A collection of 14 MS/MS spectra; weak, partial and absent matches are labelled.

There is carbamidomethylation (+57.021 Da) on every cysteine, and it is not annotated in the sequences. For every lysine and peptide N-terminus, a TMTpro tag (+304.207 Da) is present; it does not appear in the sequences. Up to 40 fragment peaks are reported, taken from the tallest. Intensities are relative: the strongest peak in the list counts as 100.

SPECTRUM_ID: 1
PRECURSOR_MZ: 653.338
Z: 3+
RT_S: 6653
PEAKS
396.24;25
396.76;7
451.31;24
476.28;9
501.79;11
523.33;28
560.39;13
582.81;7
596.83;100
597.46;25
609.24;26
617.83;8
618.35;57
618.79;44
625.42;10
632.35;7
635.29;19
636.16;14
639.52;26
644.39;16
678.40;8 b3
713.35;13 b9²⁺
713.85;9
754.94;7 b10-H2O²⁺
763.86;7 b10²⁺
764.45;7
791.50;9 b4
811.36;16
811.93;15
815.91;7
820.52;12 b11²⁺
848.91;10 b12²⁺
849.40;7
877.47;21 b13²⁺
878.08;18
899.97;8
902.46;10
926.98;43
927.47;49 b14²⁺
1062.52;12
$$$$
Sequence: VCNICFDVLTLGGVS [0.60]

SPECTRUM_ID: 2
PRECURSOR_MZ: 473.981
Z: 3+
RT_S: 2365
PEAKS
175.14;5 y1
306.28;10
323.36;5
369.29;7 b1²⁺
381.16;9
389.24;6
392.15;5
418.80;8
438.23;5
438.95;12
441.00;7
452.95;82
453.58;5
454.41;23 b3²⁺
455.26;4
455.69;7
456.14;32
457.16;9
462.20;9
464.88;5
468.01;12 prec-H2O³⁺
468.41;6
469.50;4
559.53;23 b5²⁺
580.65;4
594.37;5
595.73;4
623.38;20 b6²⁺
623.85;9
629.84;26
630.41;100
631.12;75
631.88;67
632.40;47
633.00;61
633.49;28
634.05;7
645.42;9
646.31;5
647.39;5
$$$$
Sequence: KVAPIQR [0.90]
PTMs: only the fixed ones | Matched intensity: 12% | Backbone bonds with an ion: 4 of 6

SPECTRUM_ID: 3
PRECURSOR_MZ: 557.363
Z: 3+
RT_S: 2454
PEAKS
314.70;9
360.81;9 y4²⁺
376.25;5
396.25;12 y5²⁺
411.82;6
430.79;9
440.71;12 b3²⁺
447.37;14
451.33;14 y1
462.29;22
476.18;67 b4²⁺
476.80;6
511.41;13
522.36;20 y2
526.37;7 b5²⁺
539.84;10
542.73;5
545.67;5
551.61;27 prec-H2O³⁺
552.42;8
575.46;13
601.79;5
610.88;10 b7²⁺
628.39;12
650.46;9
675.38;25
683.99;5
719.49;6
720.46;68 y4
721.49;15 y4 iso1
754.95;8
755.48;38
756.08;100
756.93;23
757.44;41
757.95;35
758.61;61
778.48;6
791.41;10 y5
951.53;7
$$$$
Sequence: KAAATPAK [0.98]
PTMs: only the fixed ones | Matched intensity: 35% | Backbone bonds with an ion: 5 of 7

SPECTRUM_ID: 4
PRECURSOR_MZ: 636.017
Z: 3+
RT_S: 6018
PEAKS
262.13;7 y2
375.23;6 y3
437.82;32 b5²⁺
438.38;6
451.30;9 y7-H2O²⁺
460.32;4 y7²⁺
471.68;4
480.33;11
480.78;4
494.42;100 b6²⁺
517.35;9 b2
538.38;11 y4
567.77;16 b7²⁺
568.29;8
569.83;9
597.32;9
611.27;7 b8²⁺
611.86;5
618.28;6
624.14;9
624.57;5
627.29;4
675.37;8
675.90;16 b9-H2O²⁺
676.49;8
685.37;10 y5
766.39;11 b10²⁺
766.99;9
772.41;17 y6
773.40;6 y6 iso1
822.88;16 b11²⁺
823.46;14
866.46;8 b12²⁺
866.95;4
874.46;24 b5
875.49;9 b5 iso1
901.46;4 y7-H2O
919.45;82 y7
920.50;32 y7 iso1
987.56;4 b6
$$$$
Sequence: LVDQNIFSFYLSR [0.99]
PTMs: only the fixed ones | Matched intensity: 78% | Backbone bonds with an ion: 9 of 12

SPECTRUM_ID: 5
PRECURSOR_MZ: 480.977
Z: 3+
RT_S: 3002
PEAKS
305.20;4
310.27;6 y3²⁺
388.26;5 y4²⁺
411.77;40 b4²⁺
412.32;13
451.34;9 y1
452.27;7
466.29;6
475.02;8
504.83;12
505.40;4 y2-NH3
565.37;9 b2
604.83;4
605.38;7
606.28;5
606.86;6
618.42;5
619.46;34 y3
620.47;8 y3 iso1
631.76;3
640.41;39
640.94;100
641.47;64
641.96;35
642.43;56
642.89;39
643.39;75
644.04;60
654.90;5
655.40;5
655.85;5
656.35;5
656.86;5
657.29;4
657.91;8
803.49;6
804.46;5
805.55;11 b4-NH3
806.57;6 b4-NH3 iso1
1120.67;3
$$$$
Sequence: FITRPAK [0.90]
PTMs: only the fixed ones | Matched intensity: 18% | Backbone bonds with an ion: 4 of 6

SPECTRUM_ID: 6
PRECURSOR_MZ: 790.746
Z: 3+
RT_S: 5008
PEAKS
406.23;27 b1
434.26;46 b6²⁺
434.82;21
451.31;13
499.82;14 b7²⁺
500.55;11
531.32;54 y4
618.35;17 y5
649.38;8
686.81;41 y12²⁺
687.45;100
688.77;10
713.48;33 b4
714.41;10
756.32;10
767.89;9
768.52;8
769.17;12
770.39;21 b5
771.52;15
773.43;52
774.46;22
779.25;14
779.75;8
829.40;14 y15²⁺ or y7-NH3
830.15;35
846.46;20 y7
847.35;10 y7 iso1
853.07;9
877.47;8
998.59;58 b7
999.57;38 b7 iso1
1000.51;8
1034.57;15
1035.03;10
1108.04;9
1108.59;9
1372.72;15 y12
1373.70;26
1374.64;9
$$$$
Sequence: TPPLGPMPNSDIDLSNLER [0.90]
PTMs: only the fixed ones | Matched intensity: 47% | Backbone bonds with an ion: 8 of 18

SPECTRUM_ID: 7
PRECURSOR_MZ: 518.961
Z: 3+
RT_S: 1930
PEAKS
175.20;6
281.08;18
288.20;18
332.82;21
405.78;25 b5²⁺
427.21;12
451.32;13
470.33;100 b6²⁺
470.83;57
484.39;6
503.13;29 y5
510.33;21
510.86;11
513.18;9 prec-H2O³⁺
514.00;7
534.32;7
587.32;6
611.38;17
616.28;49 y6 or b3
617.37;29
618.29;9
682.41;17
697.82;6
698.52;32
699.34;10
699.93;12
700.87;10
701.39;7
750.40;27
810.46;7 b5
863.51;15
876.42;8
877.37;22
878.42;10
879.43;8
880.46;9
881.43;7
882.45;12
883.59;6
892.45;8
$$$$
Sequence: TPLPPELADVQA [0.40]; else GGSWLWLYIR [0.15]
Another sequence also explains some of the peaks.

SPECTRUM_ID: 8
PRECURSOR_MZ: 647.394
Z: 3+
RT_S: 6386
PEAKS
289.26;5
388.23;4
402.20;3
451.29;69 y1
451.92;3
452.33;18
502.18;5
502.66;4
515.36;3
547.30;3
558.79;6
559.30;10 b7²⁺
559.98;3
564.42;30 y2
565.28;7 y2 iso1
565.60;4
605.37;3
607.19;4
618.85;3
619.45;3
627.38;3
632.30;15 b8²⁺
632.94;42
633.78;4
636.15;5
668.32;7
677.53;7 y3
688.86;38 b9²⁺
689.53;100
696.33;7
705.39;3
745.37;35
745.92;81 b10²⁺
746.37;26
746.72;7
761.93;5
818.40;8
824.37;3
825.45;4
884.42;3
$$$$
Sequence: DNNELLLFILK [0.90]
PTMs: only the fixed ones | Matched intensity: 44% | Backbone bonds with an ion: 4 of 10

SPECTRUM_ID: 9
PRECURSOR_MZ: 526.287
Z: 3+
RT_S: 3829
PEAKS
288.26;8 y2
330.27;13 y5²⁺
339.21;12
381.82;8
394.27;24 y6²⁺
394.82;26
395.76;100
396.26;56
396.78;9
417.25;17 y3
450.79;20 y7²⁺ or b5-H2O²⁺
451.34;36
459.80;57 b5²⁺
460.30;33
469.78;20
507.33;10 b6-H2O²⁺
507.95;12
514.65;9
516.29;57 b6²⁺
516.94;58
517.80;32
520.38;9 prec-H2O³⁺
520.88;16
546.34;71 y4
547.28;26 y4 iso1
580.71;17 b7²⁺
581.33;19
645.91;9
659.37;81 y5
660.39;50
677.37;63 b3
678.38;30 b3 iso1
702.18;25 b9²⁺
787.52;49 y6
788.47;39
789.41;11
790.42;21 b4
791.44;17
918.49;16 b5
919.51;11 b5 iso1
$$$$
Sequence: EQDLQLEELR [0.99]
PTMs: only the fixed ones | Matched intensity: 52% | Backbone bonds with an ion: 7 of 9

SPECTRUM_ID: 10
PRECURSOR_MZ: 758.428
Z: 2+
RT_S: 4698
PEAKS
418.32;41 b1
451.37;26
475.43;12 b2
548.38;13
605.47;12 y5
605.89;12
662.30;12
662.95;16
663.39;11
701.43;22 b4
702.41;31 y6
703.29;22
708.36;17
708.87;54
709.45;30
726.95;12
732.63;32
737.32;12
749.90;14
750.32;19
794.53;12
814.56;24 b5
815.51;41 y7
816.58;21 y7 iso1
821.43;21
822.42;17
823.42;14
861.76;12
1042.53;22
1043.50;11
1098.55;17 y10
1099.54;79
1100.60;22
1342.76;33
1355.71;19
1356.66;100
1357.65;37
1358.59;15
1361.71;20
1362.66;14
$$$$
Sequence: LGPEIPLAMDR [0.98]
PTMs: only the fixed ones | Matched intensity: 23% | Backbone bonds with an ion: 5 of 10

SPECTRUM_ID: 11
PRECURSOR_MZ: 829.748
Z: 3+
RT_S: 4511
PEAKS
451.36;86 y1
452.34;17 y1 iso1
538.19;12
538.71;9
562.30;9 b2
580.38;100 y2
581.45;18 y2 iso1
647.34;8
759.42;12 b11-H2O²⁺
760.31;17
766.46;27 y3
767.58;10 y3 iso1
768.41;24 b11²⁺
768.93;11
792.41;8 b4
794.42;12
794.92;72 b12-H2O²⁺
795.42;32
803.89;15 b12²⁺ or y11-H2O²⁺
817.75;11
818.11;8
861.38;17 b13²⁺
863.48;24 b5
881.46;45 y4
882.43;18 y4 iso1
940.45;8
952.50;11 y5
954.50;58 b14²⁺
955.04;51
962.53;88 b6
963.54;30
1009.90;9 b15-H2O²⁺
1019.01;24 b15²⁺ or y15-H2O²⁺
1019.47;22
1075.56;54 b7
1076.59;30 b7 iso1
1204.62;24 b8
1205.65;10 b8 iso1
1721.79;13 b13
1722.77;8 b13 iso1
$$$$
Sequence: QEETAVLEEDSADWEK [0.99]
PTMs: only the fixed ones | Matched intensity: 78% | Backbone bonds with an ion: 11 of 15

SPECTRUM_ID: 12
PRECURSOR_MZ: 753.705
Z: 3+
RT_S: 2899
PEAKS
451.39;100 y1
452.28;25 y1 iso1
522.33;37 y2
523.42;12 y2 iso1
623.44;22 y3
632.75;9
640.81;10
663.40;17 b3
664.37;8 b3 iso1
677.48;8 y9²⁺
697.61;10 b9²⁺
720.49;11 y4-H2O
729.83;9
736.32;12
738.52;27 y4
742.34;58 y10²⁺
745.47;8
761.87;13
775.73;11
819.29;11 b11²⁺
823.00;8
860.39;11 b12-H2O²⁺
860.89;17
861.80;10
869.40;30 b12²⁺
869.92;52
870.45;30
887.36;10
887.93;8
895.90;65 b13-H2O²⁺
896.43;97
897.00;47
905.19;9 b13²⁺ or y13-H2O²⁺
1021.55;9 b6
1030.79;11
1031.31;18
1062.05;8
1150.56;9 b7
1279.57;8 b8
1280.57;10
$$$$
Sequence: QMVNEDEENQDTAK [0.99]
PTMs: only the fixed ones | Matched intensity: 55% | Backbone bonds with an ion: 11 of 13

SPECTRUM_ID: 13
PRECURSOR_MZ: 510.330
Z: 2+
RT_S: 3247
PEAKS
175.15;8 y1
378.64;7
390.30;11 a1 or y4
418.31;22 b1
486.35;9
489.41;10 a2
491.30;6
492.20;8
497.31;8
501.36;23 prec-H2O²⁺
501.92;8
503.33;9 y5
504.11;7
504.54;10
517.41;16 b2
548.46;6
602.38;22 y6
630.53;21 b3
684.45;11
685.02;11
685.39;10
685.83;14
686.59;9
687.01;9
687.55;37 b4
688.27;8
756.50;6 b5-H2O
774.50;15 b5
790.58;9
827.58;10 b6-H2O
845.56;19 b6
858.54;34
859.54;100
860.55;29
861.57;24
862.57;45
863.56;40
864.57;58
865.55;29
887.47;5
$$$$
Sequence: LVLGSAR [0.99]
PTMs: only the fixed ones | Matched intensity: 31% | Backbone bonds with an ion: 6 of 6

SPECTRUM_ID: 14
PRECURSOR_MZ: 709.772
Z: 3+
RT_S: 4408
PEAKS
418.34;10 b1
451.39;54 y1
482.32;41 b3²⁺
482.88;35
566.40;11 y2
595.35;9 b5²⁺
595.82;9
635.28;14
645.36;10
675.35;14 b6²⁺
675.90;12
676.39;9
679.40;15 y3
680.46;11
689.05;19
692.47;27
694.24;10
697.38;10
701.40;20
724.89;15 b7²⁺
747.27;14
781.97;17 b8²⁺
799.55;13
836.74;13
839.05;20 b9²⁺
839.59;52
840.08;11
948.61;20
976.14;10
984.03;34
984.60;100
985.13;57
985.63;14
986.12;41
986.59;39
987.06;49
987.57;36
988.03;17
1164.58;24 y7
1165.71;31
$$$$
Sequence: LLKPECVLDK [0.99]
PTMs: only the fixed ones | Matched intensity: 24% | Backbone bonds with an ion: 7 of 9

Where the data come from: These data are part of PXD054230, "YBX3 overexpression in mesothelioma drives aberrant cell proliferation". Organism(s): Homo sapiens. Recorded for this sample: material: cultured cells; mixed conditions: mesothelioma patient-derived cell lines 7T, 8T, 13T and healthy primary control cells. Protease for the digest: trypsin. Spectra were acquired by CID fragmentation; the instrument was Orbitrap Fusion Lumos. Fragment masses are of low resolution, good to about 0.5 m/z.